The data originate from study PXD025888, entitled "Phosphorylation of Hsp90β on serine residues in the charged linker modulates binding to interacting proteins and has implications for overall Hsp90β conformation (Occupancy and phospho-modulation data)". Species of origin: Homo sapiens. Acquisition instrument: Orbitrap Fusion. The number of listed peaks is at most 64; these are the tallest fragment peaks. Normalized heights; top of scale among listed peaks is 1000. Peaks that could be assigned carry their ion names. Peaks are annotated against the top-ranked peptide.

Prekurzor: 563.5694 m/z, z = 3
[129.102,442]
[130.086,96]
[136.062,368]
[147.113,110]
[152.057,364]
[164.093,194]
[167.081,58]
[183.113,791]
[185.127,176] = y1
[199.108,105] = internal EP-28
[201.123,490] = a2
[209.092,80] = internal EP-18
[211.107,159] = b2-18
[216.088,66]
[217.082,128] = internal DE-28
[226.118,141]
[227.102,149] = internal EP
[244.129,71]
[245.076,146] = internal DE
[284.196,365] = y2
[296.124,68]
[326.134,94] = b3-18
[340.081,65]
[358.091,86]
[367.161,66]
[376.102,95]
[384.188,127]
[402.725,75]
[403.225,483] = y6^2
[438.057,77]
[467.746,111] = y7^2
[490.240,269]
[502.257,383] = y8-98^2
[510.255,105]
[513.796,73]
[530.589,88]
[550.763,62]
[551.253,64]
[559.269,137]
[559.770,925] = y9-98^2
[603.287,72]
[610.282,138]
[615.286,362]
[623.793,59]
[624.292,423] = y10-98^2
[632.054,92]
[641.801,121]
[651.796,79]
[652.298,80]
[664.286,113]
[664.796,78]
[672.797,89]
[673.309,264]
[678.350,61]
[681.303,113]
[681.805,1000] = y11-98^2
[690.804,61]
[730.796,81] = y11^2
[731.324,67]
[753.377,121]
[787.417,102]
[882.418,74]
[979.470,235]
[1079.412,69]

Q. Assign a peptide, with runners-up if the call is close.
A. EVDEDS(+79.97)EPER(+10.01)EVR(+10.01)
Assignment confidence: 99%

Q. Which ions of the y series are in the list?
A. y1, y2, y6, y7 and y11.

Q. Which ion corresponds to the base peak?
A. Peak m/z 681.805 -> y11-98^2: the last 11 residues (DEDSEPEREVR), charge 2+ after loss of phosphoric acid.

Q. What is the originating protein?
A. Ubiquitin carboxyl-terminal hydrolase 39 (USP39, Q53GS9), residues 77 to 89.

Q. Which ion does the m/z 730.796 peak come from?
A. m/z 730.796 is labelled y11^2, which refers to the last 11 residues (DEDSEPEREVR), charge 2+.